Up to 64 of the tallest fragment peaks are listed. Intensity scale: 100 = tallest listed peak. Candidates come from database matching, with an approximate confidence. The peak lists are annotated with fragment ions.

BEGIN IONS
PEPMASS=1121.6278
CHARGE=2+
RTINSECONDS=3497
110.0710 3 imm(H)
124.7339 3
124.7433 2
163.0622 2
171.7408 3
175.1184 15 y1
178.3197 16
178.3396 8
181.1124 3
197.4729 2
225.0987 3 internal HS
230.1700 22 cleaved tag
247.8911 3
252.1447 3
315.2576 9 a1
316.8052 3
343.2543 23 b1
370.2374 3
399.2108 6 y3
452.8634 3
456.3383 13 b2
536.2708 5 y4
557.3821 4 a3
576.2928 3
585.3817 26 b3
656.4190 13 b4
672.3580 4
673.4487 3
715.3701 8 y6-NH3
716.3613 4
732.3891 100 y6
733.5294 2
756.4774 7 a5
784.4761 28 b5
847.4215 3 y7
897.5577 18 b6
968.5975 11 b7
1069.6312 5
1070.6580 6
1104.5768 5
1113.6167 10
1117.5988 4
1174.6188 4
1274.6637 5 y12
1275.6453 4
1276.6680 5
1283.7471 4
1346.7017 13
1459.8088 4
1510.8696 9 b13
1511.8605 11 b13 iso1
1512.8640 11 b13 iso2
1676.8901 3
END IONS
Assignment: [TMT6plex]-LLEAQIATGGVIDPVHSHR (prob. 0.99)
Mods: a TMT 6/10/11-plex tag on the N-terminus; Elemental formula: C96[13C]4H165N28[15N]O29; Mass error: -1.0 ppm; Share of listed intensity explained: 72%; Cleavages seen: 12 of 18; Neutral mass: 2241.241 Da

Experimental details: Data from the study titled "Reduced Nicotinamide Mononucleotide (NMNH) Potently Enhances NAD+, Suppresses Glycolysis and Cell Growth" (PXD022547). Taxon: Homo sapiens. Recorded for this sample: material: cultured cells. Cleaved with trypsin. These are HCD spectra acquired on Orbitrap Fusion Lumos.